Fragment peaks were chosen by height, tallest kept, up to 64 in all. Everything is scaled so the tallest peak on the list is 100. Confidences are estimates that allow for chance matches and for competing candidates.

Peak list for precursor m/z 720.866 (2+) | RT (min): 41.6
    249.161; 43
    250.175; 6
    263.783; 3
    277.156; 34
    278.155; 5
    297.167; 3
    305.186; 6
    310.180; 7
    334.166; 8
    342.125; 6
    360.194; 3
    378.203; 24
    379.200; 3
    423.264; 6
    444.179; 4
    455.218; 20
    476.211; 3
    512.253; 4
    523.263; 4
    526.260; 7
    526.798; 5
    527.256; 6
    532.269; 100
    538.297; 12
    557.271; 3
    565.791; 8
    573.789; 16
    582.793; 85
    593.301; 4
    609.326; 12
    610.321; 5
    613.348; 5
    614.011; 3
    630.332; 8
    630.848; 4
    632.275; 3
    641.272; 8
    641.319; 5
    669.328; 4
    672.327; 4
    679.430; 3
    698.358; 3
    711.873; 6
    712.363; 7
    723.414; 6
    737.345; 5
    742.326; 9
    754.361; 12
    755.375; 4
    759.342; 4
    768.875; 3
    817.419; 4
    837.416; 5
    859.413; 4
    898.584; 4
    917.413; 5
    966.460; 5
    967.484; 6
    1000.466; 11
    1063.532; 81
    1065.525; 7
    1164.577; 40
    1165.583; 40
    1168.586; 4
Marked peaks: 310.18 [y_2 +YK], 423.26 [y_3 +L], 538.30 [y_4 +D], 609.33 [y_5 +A], 1063.53 [y_9], 532.27 [y_9^2+], 1164.58 [y_10 +T], 582.79 [y_10^2+], 277.16 [b_2 +YI], 378.20 [b_3 +T], 523.26 [y_9-18^2+], 573.79 [y_10-18^2+], 630.33 [y_11-18^2+], 360.19 [b_3-18], 1000.47 [b_9-18], 249.16 [a_2], 711.87 [precursor-18^2+], 712.36 [precursor-17^2+], 455.22 [internal PDEL], 1165.58 [y_10 iso1]
Interpretation: YITPDELADLYK (confidence 0.99)
Modifications: none
Elemental formula: C67H101N13O22
Intensity explained: 72%
Cleavages seen: 6 of 11
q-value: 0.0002
Precursor neutral mass: 1439.717 Da
Order taken from the database: Y1-I2, P4-L7, Y11-K12

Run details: Taxonomy: Ovis aries. Cleaved with trypsin. Mass spectrometer: timsTOF Pro.